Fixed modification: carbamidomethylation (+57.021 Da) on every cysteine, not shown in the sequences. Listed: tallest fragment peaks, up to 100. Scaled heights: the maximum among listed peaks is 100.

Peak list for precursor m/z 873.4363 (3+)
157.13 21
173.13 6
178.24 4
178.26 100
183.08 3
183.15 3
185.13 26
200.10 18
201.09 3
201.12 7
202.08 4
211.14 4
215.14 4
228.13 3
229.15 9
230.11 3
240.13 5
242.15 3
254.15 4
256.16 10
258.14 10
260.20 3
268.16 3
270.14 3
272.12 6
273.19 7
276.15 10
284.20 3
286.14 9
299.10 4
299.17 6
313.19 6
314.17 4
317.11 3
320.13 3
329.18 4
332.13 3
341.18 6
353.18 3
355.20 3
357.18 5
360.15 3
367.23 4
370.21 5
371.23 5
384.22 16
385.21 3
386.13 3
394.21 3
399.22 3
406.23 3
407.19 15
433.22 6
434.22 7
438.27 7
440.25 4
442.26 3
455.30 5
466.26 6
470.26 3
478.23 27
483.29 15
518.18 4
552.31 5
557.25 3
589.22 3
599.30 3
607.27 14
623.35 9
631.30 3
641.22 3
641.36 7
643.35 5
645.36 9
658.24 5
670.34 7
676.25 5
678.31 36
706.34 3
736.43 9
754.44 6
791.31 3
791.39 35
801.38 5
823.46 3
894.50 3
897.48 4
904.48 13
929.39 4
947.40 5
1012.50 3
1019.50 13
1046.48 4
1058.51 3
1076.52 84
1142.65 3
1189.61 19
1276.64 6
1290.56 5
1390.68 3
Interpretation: AIAQVGTISANSDNSIGDIIAEAMEK
Confidence: secure
Formula: C109H184N30O42S
Matched intensity: 62%
Bonds covered: 18 of 25
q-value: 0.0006
Order not fixed by the main ion series: A1-I2, G6-T7, S9-D13, E25-K26
Marked peaks:
276.15: y2 +EK
407.19: y3 +M
478.23: y4 +A
607.27: y5 +E
678.31: y6 +A
791.39: y7 +I
904.48: y8 +I
1019.50: y9 +D
1076.52: y10 +G
1189.61: y11 +I
1276.64: y12 +S
1390.68: y13 +N
185.13: b2 +AI
256.16: b3 +A
384.22: b4 +Q
483.29: b5 +V
641.36: b7 +GT
754.44: b8 +I
258.14: y2-H2O
1058.51: y10-H2O
466.26: b5-NH3
623.35: b7-H2O
736.43: b8-H2O
823.46: b9-H2O
894.50: b10-H2O
157.13: a2
455.30: a5
173.13: internal IS-CO
183.08: internal AE-H2O
200.10: internal AQ
201.09: internal AE
201.12: internal IS
202.08: internal NS
215.14: internal TI
228.13: internal QV
272.12: internal AEA
286.14: internal IGD
299.10: internal NSD-H2O
299.17: internal AQV
313.19: internal IAQ
314.17: internal IAE
317.11: internal NSD
332.13: internal EAM
360.15: internal SANS
371.23: internal VGTI
385.21: internal IAEA
399.22: internal IGDI

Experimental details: The proteins were cleaved with trypsin. The measurements used Orbitrap Fusion Lumos as the mass spectrometer and HCD for fragmentation.